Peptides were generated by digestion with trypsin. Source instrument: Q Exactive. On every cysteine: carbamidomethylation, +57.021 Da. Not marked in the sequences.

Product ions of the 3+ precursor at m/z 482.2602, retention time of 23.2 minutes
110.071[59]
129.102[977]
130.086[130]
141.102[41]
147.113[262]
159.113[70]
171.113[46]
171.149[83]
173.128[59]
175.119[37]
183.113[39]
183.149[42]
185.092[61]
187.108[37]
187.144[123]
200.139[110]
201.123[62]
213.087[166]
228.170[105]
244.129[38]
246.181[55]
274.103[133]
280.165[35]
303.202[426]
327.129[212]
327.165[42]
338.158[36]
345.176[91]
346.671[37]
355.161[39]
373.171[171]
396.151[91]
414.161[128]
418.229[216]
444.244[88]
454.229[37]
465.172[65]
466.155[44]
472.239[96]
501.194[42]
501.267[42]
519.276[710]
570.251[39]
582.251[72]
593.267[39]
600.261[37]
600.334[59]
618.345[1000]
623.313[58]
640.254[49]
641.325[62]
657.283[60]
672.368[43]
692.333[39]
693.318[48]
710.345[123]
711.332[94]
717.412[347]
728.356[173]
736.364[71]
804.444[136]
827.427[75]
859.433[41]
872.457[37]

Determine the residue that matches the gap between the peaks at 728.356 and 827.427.
It works out to 99.071, which fits valine (V) (residue mass 99.068).

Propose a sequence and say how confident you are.
VKPDNSSVVTDGVK, very strong, 99%

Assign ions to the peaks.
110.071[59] [?]
129.102[977] [y(1)-H2O]
130.086[130] [y(1)-NH3]
141.102[41] [?]
147.113[262] [y(1)]
159.113[70] [SV-CO internal]
171.113[46] [?]
171.149[83] [?]
173.128[59] [VT-CO internal]
175.119[37] [?]
183.113[39] [VT-H2O internal]
183.149[42] [?]
185.092[61] [PD-CO internal]
187.108[37] [SV internal]
187.144[123] [?]
200.139[110] [?]
201.123[62] [VT internal]
213.087[166] [PD internal]
228.170[105] [b(2)]
244.129[38] [?]
246.181[55] [y(2)]
274.103[133] [TDG internal]
280.165[35] [?]
303.202[426] [y(3)]
327.129[212] [PDN internal]
327.165[42] [?]
338.158[36] [?]
345.176[91] [?]
346.671[37] [?]
355.161[39] [?]
373.171[171] [VTDG internal]
396.151[91] [?]
414.161[128] [PDNS internal]
418.229[216] [y(4)]
444.244[88] [?]
454.229[37] [?]
465.172[65] [?]
466.155[44] [?]
472.239[96] [?]
501.194[42] [PDNSS internal]
501.267[42] [y(5)-H2O]
519.276[710] [y(5)]
570.251[39] [?]
582.251[72] [?]
593.267[39] [?]
600.261[37] [PDNSSV internal]
600.334[59] [y(6)-H2O]
618.345[1000] [y(6)]
623.313[58] [b(6)-H2O]
640.254[49] [?]
641.325[62] [b(6)]
657.283[60] [?]
672.368[43] [?]
692.333[39] [?]
693.318[48] [?]
710.345[123] [b(7)-H2O]
711.332[94] [b(7)-NH3]
717.412[347] [y(7)]
728.356[173] [b(7)]
736.364[71] [?]
804.444[136] [y(8)]
827.427[75] [b(8)]
859.433[41] [?]
872.457[37] [?]

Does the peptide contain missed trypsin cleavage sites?
Zero missed sites.